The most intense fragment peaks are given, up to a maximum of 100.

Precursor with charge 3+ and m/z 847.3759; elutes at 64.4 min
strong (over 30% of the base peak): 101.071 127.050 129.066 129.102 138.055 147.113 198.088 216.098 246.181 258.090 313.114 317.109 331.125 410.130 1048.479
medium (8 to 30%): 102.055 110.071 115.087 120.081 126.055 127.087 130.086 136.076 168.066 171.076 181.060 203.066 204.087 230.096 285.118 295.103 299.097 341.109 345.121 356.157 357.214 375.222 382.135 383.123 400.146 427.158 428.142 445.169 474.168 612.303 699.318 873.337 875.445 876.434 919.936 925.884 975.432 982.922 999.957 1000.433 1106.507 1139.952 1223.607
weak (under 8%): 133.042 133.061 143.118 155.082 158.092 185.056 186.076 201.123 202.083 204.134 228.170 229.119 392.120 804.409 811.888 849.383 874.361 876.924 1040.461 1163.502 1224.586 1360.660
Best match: GASDNPC(+57.02)SEVYHGPH(+57.02)ANSEVEVK, 0.70
Annotation: 147.113: y1 | 246.181: y2 | 375.222: y3 | 804.409: y7 | 875.445: y8 | 1223.607: y11 | 612.303: y11^2 | 1360.660: y12 | 919.936: y16^2 | 999.957: y17^2 | 1048.479: y18^2 | 129.066: b2 | 216.098: b3 | 331.125: b4 | 445.169: b5 | 925.884: b17^2 | 129.102: y1-18 | 130.086: y1-17 | 228.170: y2-18 | 357.214: y3-18 | 198.088: b3-18 | 313.114: b4-18 | 427.158: b5-18 | 428.142: b5-17 | 101.071: a2 | 127.087: int GP-28 | 155.082: int GP | 185.056: int SD-18 | 201.123: int EV-28 | 202.083: int NS | 203.066: int SD | 229.119: int EV | 230.096: int PC(+57.02)-28 | 258.090: int PC(+57.02) | 299.097: int SDN-18 | 317.109: int SDN | 345.121: int PC(+57.02)S | 474.168: int PC(+57.02)SE | 102.055: Imm-E | 110.071: Imm-H | 133.042: Imm-C(cam) | 136.076: Imm-Y

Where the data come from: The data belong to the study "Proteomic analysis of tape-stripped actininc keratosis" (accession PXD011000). Biological source: Homo sapiens. The study evaluates tape stripping of the stratum corneum as a non-invasive way to profile the skin proteome in actinic keratosis. Tape strips from lesional and normal skin of five patients were analysed by label-free LC-MS/MS, each in two technical replicate injections. Tape-stripped stratum corneum; RapiGest extraction with sonication and heating, TCEP reduction, iodoacetamide alkylation, trypsin digestion, Oasis HLB desalting; label-free LC-MS/MS on Q Exactive. Sample details: material: skin stratum corneum (tape strip); clinical group: actinic keratosis lesion. The protease here was trypsin. Instrument: Q Exactive (fragmentation by HCD).